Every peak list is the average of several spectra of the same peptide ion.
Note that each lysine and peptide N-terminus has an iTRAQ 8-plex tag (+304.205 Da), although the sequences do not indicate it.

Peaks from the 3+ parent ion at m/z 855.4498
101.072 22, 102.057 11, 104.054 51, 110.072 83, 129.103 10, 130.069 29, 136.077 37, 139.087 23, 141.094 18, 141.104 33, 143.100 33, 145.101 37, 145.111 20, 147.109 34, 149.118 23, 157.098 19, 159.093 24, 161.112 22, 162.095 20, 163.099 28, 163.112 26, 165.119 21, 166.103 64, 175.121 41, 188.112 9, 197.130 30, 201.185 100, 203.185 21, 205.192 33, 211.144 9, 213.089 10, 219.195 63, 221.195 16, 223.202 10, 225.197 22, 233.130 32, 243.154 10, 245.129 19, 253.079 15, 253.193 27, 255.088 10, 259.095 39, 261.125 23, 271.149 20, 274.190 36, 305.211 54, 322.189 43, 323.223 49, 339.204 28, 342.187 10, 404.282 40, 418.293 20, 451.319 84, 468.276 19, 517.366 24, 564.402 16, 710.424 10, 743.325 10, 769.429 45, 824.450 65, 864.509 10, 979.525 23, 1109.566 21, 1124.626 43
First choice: YLQDPGMMSIPYADNLK
ID confidence: 0.90
Lower-ranked matches: n/a
Modifications: only the fixed ones
Calculated mass: 2563.3276 Da
Cleavages seen: 7 of 16
Protein: Alpha-2-macroglobulin (yfhM, P76578)
Protein positions: 1286-1302
Organism: Escherichia coli
Ion assignments:
101.072 22 [immonium Q], 102.057 11 [n/a], 104.054 51 [immonium M], 110.072 83 [n/a], 129.103 10 [n/a], 130.069 29 [n/a], 136.077 37 [immonium Y], 139.087 23 [n/a], 141.094 18 [n/a], 141.104 33 [n/a], 143.100 33 [n/a], 145.101 37 [n/a], 145.111 20 [n/a], 147.109 34 [n/a], 149.118 23 [n/a], 157.098 19 [n/a], 159.093 24 [n/a], 161.112 22 [n/a], 162.095 20 [n/a], 163.099 28 [n/a], 163.112 26 [n/a], 165.119 21 [n/a], 166.103 64 [n/a], 175.121 41 [n/a], 188.112 9 [n/a], 197.130 30 [n/a], 201.185 100 [n/a], 203.185 21 [n/a], 205.192 33 [n/a], 211.144 9 [n/a], 213.089 10 [n/a], 219.195 63 [n/a], 221.195 16 [n/a], 223.202 10 [n/a], 225.197 22 [n/a], 233.130 32 [n/a], 243.154 10 [n/a], 245.129 19 [n/a], 253.079 15 [n/a], 253.193 27 [n/a], 255.088 10 [n/a], 259.095 39 [n/a], 261.125 23 [n/a], 271.149 20 [n/a], 274.190 36 [y2-NH3++], 305.211 54 [intact tag], 322.189 43 [n/a], 323.223 49 [n/a], 339.204 28 [n/a], 342.187 10 [n/a], 404.282 40 [n/a], 418.293 20 [n/a], 451.319 84 [y1], 468.276 19 [b1], 517.366 24 [n/a], 564.402 16 [y2], 710.424 10 [n/a], 743.325 10 [n/a], 769.429 45 [n/a], 824.450 65 [b4], 864.509 10 [y5], 979.525 23 [n/a], 1109.566 21 [b7], 1124.626 43 [y7]

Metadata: The sample was prepared from Escherichia coli. Precursor fragmentation: HCD.